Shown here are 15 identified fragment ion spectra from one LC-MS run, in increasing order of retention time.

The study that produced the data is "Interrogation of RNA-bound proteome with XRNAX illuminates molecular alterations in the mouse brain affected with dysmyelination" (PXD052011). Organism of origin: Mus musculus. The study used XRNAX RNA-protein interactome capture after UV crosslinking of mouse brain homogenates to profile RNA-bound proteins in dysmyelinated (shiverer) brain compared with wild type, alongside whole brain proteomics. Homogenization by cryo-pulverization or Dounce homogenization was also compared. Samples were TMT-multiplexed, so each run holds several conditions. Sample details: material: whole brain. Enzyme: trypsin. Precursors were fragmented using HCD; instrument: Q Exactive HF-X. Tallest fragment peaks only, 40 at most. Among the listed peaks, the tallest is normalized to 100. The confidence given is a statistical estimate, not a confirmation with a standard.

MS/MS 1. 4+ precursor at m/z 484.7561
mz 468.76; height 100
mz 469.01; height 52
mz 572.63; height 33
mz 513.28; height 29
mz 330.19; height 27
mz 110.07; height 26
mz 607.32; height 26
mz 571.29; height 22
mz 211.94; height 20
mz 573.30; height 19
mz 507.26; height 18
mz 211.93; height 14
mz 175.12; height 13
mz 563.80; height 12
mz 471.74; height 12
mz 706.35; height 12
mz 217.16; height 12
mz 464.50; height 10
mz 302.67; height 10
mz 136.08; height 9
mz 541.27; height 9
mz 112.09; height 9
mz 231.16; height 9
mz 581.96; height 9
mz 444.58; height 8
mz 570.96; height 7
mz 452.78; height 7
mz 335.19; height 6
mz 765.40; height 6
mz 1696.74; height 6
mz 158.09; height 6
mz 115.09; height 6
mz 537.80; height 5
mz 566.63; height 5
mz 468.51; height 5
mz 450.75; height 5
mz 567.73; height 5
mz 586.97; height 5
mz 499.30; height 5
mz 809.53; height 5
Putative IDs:
  [TMTpro]-RM[Oxidation]DSIAGSERPGPSR - secure
Peak assignments: [(175.12, "y1+"), (513.28, "y5+"), (335.19, "y6++"), (471.74, "y9++"), (507.26, "y10++"), (563.80, "y11++"), (607.32, "y12++"), (231.16, "b1++"), (158.09, "y1-NH3+"), (706.35, "b3-NH3+"), (468.76, "prec-CH4SO++++"), (112.09, "Imm-R-NH3"), (469.01, "prec-CH4SO++++ isotope")]

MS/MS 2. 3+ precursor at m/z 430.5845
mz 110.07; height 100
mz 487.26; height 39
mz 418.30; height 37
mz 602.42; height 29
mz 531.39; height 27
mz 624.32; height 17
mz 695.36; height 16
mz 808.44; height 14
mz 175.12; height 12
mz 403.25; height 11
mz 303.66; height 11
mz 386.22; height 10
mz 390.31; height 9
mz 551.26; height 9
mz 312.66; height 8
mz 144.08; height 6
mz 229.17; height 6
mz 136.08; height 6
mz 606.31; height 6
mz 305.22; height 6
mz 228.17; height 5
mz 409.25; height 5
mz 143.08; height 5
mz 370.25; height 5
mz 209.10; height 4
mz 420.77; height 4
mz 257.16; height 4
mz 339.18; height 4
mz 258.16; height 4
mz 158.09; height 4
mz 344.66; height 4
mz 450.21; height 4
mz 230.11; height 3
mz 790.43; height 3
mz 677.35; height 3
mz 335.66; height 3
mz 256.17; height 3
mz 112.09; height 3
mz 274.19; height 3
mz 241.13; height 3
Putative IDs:
  [TMTpro]-IIAHTQM[Oxidation]R - secure
Peak assignments: [(175.12, "y1+"), (450.21, "y3+"), (551.26, "y4+"), (344.66, "y5++"), (230.11, "y5+++"), (418.30, "b1+"), (531.39, "b2+"), (602.42, "b3+"), (370.25, "b4++"), (420.77, "b5++"), (158.09, "y1-NH3+"), (258.16, "y2-CH4SO+"), (386.22, "y3-CH4SO+"), (487.26, "y4-CH4SO+"), (624.32, "y5-CH4SO+"), (312.66, "y5-CH4SO++"), (335.66, "y5-H2O++"), (695.36, "y6-CH4SO+"), (808.44, "y7-CH4SO+"), (390.31, "a1+"), (409.25, "prec-CH4SO+++"), (209.10, "AH internal"), (110.07, "Imm-H"), (112.09, "Imm-R-NH3"), (305.22, "cleaved tag")]

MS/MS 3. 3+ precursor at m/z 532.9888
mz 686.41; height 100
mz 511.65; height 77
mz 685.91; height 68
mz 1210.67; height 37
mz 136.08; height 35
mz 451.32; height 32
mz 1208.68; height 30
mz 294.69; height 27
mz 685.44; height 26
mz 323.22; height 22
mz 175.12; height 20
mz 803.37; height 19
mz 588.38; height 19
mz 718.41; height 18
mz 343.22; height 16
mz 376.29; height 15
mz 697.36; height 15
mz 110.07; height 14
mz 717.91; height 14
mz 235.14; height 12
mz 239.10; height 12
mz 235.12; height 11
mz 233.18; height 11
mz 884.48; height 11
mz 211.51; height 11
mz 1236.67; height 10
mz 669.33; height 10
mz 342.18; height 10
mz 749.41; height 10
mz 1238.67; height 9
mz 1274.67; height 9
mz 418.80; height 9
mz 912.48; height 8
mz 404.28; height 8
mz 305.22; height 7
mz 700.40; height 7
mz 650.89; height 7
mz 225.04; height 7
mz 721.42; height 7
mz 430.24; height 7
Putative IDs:
  [TMTpro]-VK[TMTpro]PM[Oxidation]SAPSR - probable
Peak assignments: [(175.12, "y1+"), (430.24, "y4+"), (404.28, "b1+"), (418.80, "b2++"), (342.18, "y3-NH3+"), (697.36, "y7-CH4SO+"), (376.29, "a1+"), (511.65, "prec-CH4SO+++"), (305.22, "cleaved tag")]

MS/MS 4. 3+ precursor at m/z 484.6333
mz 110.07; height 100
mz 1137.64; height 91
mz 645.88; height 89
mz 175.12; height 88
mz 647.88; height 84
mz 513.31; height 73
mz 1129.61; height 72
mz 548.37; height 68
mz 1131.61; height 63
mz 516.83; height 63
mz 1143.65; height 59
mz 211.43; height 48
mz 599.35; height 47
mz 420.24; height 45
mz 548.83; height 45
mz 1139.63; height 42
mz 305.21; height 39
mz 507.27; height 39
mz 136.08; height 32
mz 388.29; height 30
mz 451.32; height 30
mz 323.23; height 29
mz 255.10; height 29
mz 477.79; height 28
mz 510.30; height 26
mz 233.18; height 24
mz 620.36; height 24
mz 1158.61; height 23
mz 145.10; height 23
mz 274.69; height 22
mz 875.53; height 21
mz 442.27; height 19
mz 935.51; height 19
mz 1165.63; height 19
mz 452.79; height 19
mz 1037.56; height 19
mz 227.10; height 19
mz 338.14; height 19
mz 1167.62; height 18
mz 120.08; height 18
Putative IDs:
  [TMTpro]-DSIQRPK[TMTpro] - secure
Peak assignments: [(451.32, "y1+"), (548.37, "y2+"), (274.69, "y2++"), (516.83, "y6++"), (420.24, "b1+"), (507.27, "b2+"), (620.36, "b3+"), (305.21, "cleaved tag")]

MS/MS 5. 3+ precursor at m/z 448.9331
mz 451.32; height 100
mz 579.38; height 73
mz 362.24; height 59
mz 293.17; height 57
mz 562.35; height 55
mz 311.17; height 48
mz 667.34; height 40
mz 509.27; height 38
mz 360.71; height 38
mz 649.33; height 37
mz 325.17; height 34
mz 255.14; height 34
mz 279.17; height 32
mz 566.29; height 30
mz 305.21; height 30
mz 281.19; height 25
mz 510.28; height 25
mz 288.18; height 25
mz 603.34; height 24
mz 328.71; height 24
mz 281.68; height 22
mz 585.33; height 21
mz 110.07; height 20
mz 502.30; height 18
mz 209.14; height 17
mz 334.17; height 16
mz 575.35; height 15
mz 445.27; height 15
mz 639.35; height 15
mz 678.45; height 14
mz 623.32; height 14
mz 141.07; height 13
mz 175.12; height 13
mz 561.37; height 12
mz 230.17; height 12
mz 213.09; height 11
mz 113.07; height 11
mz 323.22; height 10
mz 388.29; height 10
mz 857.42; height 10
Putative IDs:
  [TMTpro]-GM[Oxidation]GTVQK[TMTpro] - secure
Peak assignments: [(451.32, "y1+"), (579.38, "y2+"), (678.45, "y3+"), (362.24, "b1+"), (509.27, "b2+"), (566.29, "b3+"), (667.34, "b4+"), (561.37, "y2-H2O+"), (562.35, "y2-NH3+"), (281.68, "y2-NH3++"), (445.27, "b2-CH4SO+"), (502.30, "b3-CH4SO+"), (603.34, "b4-CH4SO+"), (649.33, "b4-H2O+"), (639.35, "a4+"), (305.21, "cleaved tag")]

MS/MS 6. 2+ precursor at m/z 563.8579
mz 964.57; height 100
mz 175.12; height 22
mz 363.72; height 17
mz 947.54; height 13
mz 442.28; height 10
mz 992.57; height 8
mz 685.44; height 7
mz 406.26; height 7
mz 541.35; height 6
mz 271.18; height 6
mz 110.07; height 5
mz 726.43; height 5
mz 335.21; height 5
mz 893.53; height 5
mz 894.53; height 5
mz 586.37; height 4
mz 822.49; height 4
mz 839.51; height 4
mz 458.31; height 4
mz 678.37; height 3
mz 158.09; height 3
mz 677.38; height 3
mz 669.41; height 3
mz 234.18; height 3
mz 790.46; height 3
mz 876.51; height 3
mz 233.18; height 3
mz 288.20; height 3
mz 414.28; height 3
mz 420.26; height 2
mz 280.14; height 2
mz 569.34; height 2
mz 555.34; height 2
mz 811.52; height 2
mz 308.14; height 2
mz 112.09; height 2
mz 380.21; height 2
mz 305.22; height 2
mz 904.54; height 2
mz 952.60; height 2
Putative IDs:
  [TMTpro]-HVQGILR - secure
Peak assignments: [(175.12, "y1+"), (288.20, "y2+"), (458.31, "y4+"), (586.37, "y5+"), (685.44, "y6+"), (442.28, "b1+"), (541.35, "b2+"), (669.41, "b3+"), (726.43, "b4+"), (363.72, "b4++"), (839.51, "b5+"), (420.26, "b5++"), (952.60, "b6+"), (158.09, "y1-NH3+"), (271.18, "y2-NH3+"), (569.34, "y5-NH3+"), (822.49, "b5-NH3+"), (414.28, "a1+"), (811.52, "a5+"), (555.34, "prec-NH3++"), (110.07, "Imm-H"), (112.09, "Imm-R-NH3"), (305.22, "cleaved tag")]

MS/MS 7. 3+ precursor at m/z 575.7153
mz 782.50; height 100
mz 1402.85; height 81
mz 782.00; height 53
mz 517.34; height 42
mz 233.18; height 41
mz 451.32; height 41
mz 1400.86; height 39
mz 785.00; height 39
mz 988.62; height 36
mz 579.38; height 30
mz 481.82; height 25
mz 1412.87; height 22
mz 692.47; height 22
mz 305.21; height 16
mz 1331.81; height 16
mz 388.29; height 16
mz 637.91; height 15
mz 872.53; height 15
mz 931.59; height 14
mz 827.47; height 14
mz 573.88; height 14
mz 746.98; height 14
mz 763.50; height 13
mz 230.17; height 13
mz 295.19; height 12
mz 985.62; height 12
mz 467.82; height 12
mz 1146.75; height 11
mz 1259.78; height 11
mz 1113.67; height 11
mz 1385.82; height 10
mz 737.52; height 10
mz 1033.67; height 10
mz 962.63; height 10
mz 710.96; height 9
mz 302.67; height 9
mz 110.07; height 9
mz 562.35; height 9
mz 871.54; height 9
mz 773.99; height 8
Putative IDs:
  [TMTpro]-K[TMTpro]GPAAIQK[TMTpro] - secure
Peak assignments: [(451.32, "y1+"), (579.38, "y2+"), (692.47, "y3+"), (763.50, "y4+"), (931.59, "y6+"), (988.62, "y7+"), (737.52, "b1+"), (962.63, "b4+"), (481.82, "b4++"), (1033.67, "b5+"), (517.34, "b5++"), (1146.75, "b6+"), (573.88, "b6++"), (637.91, "b7++"), (562.35, "y2-NH3+"), (305.21, "cleaved tag")]

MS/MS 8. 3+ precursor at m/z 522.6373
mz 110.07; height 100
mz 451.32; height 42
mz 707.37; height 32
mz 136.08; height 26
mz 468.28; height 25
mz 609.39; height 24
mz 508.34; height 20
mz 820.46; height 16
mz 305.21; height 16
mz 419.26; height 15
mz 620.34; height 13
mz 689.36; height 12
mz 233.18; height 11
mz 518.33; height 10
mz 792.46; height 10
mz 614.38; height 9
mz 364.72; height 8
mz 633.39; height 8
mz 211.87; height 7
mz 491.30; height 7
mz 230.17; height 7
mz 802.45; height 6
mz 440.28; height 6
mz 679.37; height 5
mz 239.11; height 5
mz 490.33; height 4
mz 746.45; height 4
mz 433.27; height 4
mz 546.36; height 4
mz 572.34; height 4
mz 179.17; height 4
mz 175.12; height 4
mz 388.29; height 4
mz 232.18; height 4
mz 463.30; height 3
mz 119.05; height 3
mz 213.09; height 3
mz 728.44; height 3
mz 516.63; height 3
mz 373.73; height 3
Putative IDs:
  [TMTpro]-WESLHTGK[TMTpro] - secure
Peak assignments: [(451.32, "y1+"), (508.34, "y2+"), (609.39, "y3+"), (746.45, "y4+"), (373.73, "y4++"), (491.30, "b1+"), (620.34, "b2+"), (707.37, "b3+"), (820.46, "b4+"), (490.33, "y2-H2O+"), (728.44, "y4-H2O+"), (364.72, "y4-H2O++"), (689.36, "b3-H2O+"), (802.45, "b4-H2O+"), (463.30, "a1+"), (679.37, "a3+"), (792.46, "a4+"), (516.63, "prec-H2O+++"), (239.11, "HT internal"), (110.07, "Imm-H"), (305.21, "cleaved tag")]

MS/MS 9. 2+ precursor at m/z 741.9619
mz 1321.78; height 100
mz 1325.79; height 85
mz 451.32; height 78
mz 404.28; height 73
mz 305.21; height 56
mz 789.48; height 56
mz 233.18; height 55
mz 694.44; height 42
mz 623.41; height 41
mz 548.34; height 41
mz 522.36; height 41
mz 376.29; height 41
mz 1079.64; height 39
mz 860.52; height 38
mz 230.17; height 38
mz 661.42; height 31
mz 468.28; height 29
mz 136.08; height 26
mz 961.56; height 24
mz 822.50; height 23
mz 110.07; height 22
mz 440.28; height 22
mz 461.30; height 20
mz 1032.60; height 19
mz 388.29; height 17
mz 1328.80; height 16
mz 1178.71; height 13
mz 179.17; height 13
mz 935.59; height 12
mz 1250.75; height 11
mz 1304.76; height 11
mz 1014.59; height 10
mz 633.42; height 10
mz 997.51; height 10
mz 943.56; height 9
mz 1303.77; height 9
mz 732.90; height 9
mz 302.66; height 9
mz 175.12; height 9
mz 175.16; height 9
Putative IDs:
  [TMTpro]-VGSLQATAK[TMTpro] - secure
Peak assignments: [(451.32, "y1+"), (522.36, "y2+"), (623.41, "y3+"), (694.44, "y4+"), (822.50, "y5+"), (935.59, "y6+"), (1079.64, "y8+"), (404.28, "b1+"), (461.30, "b2+"), (548.34, "b3+"), (661.42, "b4+"), (789.48, "b5+"), (860.52, "b6+"), (961.56, "b7+"), (1032.60, "b8+"), (943.56, "b7-H2O+"), (1014.59, "b8-H2O+"), (376.29, "a1+"), (633.42, "a4+"), (305.21, "cleaved tag")]

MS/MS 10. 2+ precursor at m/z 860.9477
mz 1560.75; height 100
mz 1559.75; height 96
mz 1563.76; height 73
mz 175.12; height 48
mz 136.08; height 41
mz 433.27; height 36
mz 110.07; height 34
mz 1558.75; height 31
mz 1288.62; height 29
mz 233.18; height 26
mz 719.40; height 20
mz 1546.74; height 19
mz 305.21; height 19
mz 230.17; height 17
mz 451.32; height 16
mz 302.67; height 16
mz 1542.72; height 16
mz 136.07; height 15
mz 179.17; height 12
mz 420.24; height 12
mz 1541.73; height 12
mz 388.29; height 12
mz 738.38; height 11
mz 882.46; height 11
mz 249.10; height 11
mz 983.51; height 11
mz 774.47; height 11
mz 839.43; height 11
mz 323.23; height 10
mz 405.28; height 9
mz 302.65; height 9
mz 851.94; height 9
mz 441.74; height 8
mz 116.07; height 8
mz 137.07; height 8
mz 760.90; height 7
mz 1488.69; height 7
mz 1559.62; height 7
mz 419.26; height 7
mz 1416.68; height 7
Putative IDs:
  [TMTpro]-QGTQYTFSSIER - probable
Peak assignments: [(175.12, "y1+"), (738.38, "y6+"), (839.43, "y7+"), (1288.62, "y11+"), (433.27, "b1+"), (719.40, "b4+"), (882.46, "b5+"), (983.51, "b6+"), (405.28, "a1+"), (851.94, "prec-H2O++"), (136.08, "Imm-Y"), (305.21, "cleaved tag")]

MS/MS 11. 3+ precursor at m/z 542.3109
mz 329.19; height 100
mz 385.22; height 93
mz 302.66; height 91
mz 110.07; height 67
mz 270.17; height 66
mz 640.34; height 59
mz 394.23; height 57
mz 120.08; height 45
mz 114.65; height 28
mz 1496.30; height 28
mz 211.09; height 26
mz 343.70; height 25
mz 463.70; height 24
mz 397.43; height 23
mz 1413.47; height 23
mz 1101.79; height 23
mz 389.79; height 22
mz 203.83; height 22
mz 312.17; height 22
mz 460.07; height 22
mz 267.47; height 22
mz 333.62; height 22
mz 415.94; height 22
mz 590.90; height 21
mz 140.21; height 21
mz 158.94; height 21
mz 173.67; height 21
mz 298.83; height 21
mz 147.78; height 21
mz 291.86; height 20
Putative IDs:
  [TMTpro]-PHFTVVPVDGPR - probable
Peak assignments: [(329.19, "y3+"), (640.34, "y6+"), (270.17, "b2++"), (343.70, "b3++"), (394.23, "b4++"), (312.17, "y3-NH3+"), (385.22, "b4-H2O++"), (110.07, "Imm-H"), (120.08, "Imm-F")]

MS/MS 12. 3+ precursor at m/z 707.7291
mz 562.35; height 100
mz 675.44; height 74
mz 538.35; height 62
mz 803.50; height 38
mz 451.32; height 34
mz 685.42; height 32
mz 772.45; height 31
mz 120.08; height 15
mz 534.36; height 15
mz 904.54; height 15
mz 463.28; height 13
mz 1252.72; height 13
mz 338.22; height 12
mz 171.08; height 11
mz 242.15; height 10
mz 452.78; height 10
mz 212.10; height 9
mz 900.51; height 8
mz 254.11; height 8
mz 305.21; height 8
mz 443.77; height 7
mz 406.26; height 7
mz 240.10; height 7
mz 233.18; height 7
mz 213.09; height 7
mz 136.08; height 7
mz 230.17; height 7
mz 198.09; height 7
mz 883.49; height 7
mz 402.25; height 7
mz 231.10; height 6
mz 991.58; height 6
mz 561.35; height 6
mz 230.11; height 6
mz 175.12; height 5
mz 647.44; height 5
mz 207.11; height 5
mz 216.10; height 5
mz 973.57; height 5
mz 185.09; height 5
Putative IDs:
  [TMTpro]-TGVIQTSTEQSFSK[TMTpro] - secure
Peak assignments: [(451.32, "y1+"), (538.35, "y2+"), (685.42, "y3+"), (772.45, "y4+"), (900.51, "y5+"), (406.26, "b1+"), (463.28, "b2+"), (562.35, "b3+"), (675.44, "b4+"), (803.50, "b5+"), (904.54, "b6+"), (991.58, "b7+"), (883.49, "y5-NH3+"), (973.57, "b7-H2O+"), (534.36, "a3+"), (647.44, "a4+"), (198.09, "QS-H2O internal"), (212.10, "QT-H2O internal"), (213.09, "TE-H2O internal"), (216.10, "QS internal"), (230.11, "QT internal"), (231.10, "TE internal"), (242.15, "IQ internal"), (120.08, "Imm-F"), (305.21, "cleaved tag")]

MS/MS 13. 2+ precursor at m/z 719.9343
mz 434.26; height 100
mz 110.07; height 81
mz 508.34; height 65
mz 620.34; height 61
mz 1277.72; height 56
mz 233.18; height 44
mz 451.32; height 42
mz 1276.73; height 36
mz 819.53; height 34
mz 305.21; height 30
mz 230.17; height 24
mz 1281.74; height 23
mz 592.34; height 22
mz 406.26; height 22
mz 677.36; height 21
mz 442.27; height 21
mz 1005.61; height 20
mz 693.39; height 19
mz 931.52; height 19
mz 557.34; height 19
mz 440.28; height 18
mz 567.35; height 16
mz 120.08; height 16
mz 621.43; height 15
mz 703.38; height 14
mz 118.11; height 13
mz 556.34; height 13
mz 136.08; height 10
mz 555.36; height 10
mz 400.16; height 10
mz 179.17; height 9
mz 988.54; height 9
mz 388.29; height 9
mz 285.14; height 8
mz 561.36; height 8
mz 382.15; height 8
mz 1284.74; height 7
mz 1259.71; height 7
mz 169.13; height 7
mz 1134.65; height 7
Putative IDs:
  [TMTpro]-EWTPLGK[TMTpro] - secure
Peak assignments: [(451.32, "y1+"), (508.34, "y2+"), (621.43, "y3+"), (819.53, "y5+"), (1005.61, "y6+"), (434.26, "b1+"), (620.34, "b2+"), (931.52, "b5+"), (988.54, "b6+"), (703.38, "b3-H2O+"), (406.26, "a1+"), (592.34, "a2+"), (693.39, "a3+"), (305.21, "cleaved tag")]

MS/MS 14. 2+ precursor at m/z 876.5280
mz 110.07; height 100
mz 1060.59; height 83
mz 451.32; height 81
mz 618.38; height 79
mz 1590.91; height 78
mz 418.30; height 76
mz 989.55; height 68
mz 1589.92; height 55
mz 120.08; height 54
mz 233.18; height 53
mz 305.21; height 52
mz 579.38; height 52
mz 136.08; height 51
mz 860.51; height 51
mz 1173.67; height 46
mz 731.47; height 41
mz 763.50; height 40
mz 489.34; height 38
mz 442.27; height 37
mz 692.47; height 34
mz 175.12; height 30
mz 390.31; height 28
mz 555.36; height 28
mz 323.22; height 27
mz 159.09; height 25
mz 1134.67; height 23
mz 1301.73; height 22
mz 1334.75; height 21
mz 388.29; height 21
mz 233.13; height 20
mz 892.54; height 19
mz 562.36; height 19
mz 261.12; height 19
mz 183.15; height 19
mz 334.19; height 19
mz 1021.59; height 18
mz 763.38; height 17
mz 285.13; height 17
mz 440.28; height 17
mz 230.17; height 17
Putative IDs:
  [TMTpro]-LAELEEALQK[TMTpro] - secure
Peak assignments: [(451.32, "y1+"), (579.38, "y2+"), (692.47, "y3+"), (763.50, "y4+"), (892.54, "y5+"), (1021.59, "y6+"), (1134.67, "y7+"), (1334.75, "y9+"), (418.30, "b1+"), (489.34, "b2+"), (618.38, "b3+"), (731.47, "b4+"), (860.51, "b5+"), (989.55, "b6+"), (1060.59, "b7+"), (1173.67, "b8+"), (1301.73, "b9+"), (562.36, "y2-NH3+"), (390.31, "a1+"), (305.21, "cleaved tag")]

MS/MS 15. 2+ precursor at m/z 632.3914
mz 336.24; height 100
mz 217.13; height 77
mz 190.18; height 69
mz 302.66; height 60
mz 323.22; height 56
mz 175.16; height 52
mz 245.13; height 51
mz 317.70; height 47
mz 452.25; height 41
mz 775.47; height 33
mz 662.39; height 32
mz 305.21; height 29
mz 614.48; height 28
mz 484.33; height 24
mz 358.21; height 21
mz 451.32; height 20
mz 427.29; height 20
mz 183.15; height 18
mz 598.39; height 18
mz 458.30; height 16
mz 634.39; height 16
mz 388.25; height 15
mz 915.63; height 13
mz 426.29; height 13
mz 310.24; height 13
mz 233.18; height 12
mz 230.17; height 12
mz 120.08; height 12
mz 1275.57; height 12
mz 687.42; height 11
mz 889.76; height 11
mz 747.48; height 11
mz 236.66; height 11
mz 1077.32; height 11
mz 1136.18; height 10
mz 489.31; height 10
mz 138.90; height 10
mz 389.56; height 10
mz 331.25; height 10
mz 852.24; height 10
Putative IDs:
  [TMTpro]-M[Oxidation]PIIPFLL - probable
Peak assignments: [(489.31, "y4+"), (452.25, "b1+"), (662.39, "b3+"), (775.47, "b4+"), (598.39, "b3-CH4SO+"), (634.39, "a3+"), (747.48, "a4+"), (120.08, "Imm-F"), (305.21, "cleaved tag")]